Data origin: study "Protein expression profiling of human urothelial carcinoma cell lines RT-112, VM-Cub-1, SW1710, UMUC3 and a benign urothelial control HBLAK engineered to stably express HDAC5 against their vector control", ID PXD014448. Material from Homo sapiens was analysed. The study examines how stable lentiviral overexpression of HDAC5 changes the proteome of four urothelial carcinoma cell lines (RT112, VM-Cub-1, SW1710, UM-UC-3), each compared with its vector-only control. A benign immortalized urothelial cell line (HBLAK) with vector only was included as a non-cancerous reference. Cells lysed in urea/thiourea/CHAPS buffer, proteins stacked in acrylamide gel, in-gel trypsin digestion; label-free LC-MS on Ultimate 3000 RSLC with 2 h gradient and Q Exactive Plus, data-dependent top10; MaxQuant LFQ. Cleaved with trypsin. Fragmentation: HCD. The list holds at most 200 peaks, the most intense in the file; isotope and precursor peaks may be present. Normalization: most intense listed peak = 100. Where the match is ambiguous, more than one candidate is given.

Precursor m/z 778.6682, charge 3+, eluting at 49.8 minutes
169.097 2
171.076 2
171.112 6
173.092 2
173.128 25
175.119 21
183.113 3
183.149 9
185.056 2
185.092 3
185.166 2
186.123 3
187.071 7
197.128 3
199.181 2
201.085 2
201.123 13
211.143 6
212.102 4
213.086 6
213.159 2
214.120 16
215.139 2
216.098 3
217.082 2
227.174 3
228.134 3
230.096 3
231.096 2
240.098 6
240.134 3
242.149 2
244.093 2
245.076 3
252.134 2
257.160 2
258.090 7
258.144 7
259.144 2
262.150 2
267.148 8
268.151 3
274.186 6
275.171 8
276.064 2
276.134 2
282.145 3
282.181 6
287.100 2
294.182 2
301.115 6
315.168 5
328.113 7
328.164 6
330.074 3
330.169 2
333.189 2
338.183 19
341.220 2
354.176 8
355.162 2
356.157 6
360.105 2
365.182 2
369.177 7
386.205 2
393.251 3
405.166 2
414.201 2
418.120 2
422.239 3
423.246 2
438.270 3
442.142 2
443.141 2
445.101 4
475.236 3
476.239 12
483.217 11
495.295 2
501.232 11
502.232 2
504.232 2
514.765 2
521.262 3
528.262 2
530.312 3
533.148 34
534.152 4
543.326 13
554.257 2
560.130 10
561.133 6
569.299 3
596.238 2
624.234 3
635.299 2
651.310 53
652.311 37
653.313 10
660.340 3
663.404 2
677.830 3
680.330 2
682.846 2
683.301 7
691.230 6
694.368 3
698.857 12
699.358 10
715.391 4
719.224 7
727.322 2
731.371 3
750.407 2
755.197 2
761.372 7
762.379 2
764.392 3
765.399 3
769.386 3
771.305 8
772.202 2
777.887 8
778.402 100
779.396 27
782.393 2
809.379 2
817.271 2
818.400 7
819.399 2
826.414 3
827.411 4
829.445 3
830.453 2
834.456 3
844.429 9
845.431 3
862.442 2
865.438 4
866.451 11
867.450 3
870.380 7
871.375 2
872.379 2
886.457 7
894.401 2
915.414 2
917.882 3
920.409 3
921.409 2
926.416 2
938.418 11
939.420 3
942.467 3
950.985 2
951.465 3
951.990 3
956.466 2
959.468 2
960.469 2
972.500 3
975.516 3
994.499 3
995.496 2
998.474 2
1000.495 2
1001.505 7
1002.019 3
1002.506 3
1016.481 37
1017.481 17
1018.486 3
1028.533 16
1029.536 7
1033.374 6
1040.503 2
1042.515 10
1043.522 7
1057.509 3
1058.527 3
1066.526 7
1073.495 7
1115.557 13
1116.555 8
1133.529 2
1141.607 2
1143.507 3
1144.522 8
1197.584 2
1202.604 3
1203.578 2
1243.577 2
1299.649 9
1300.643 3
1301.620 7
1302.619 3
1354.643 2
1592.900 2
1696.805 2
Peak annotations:
651.31 y12 2+
1016.48 y10
533.15 PC(+57.02)C(+57.02)D internal
1017.48 y10 iso1
214.12 b2
1115.56 y11
483.22 b5-H2O
501.23 b5
844.43 y8
354.18 b4-H2O
1116.56 y11 iso1
719.22 PC(+57.02)C(+57.02)DW internal
1301.62 y12
1033.37 b9
315.17 b3
827.41 y8-NH3
534.15 PC(+57.02)C(+57.02)D internal iso1
715.39 y7
186.12 a2
1018.49 y10 iso2
1302.62 y12 iso1
393.25 y3
197.13 y3 2+
845.43 y8 iso1
216.10 GTG internal
826.41 y8-H2O
530.31 y4
959.47 y9
998.47 y10-H2O
502.23 b5 iso1
960.47 y9 iso1
414.20 y8-NH3 2+
418.12 PC(+57.02)C(+57.02) internal
Hits:
- (+57.02)-VGTGEPC(+57.02)C(+57.02)DWVGDEGAGHFVK (likely)